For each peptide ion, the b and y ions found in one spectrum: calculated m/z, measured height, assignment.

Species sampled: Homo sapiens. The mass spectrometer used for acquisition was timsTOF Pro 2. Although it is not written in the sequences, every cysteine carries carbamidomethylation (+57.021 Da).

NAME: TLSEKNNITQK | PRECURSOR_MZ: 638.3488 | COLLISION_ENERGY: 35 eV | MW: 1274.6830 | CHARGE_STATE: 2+
m/z,RelativeIntensity,label
275.17,413,y2
302.17,693,b3
376.22,147,y3
489.30,147,y4
559.31,333,b5
603.35,147,y5
717.39,360,y6
787.39,320,b7
845.48,1000,y7
974.53,427,y8
1001.53,800,b9
1061.56,653,y9

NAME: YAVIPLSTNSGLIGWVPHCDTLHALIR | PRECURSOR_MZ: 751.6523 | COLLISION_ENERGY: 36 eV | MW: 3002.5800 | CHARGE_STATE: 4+
m/z,RelativeIntensity,label
235.11,602,b2
334.18,775,b3
401.29,102,y3
447.26,612,b4
472.32,490,y4
549.79,408,y9++
609.38,112,y5
618.32,551,y10++
666.85,1000,y11++
716.38,582,y12++
744.43,245,b7
823.51,235,y7
837.93,827,y14++
894.47,133,y15++
938.54,235,y8
951.01,265,y16++
979.53,112,y17++
1023.04,449,y18++
1080.06,112,y19++
1098.57,347,y9
1103.57,214,b11
1130.59,224,y20++
1174.10,214,y21++
1216.66,867,b12
1230.64,633,y22++
1332.68,204,y11

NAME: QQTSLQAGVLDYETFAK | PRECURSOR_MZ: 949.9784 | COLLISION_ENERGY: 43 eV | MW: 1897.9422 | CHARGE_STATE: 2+
m/z,RelativeIntensity,label
358.17,862,b3
365.22,448,y3
466.27,1000,y4
558.29,172,b5
595.31,862,y5
757.38,431,b7
873.40,190,y7
986.48,190,y8
1085.55,741,y9
1142.57,190,y10
1213.61,172,y11
1341.67,172,y12
1642.83,811,y15

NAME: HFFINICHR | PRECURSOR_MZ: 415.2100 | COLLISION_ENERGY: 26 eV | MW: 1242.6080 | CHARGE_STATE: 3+
m/z,RelativeIntensity,label
285.13,679,b2
293.15,528,y4++
312.18,679,y2
350.17,425,y5++
432.20,321,b3
472.21,1000,y3
545.29,736,b4
585.29,472,y4
659.33,481,b5
699.34,425,y5

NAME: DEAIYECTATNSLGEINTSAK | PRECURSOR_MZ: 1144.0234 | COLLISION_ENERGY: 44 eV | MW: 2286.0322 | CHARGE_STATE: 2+
m/z,RelativeIntensity,label
429.20,222,b4
520.27,889,y5
592.26,426,b5
633.36,1000,y6
819.42,759,y8

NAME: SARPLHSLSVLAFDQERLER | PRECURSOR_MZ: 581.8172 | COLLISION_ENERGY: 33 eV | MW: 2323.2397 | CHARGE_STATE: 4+
m/z,RelativeIntensity,label
315.18,319,b3
375.21,655,b7++
415.73,370,y6++
417.25,437,y3
473.24,521,y7++
525.31,370,b5
546.78,563,y8++
573.35,92,y4
581.34,445,b11++
582.29,302,y9++
638.84,1000,y10++
662.37,613,b6
731.89,462,y12++

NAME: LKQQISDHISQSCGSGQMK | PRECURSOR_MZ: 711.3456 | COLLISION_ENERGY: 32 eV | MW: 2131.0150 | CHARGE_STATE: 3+
m/z,RelativeIntensity,label
242.19,730,b2
278.15,480,y2
370.24,580,b3
384.16,510,y7++
463.23,530,y4
475.76,1000,b8++
491.71,240,y9++
498.30,100,b4
532.30,390,b9++
535.22,840,y10++
550.27,830,y5
575.81,120,b10++
591.77,440,y11++
607.29,610,y6
611.39,120,b5
639.84,410,b11++
660.30,670,y12++
683.36,250,b12++
717.81,100,y13++
761.32,790,y14++
763.38,270,b13++
767.32,220,y7
791.89,250,b14++
813.45,100,b7
817.87,560,y15++
854.35,540,y8
881.90,420,y16++
927.94,250,b17++
945.93,750,y17++
950.51,780,b8
982.41,520,y9
993.46,370,b18++
1009.97,240,y18++
1063.59,580,b9
1069.44,670,y10
1182.52,100,y11
1319.58,210,y12
1434.61,130,y13

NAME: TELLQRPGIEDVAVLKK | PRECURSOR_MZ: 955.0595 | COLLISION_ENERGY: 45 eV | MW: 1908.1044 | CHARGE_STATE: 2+
m/z,RelativeIntensity,label
275.21,780,y2
487.36,560,y4
657.47,640,y6
741.43,440,b6
1252.65,1000,b11
1324.79,400,y12
1422.76,780,b13
1521.83,960,b14
1634.91,200,b15

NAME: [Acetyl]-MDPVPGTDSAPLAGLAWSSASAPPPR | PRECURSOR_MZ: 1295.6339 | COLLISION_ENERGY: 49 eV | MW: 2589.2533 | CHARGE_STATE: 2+
m/z,RelativeIntensity,label
386.14,542,b3
466.28,458,y4
537.31,153,y5
624.35,1000,y6
695.38,347,y7
740.33,306,b7
782.42,319,y8
869.45,375,y9
1055.53,778,y10
1239.65,347,y12
1294.60,333,b13
1296.67,333,y13
1351.62,500,b14
1367.71,528,y14
1464.70,750,b15
1577.84,611,y16

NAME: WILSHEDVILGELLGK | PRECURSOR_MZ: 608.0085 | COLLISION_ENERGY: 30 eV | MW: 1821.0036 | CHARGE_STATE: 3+
m/z,RelativeIntensity,label
430.30,662,y4
559.34,310,y5
616.37,1000,y6
661.87,563,y12++
705.39,423,y13++
729.45,507,y7
842.53,324,y8
980.48,310,b8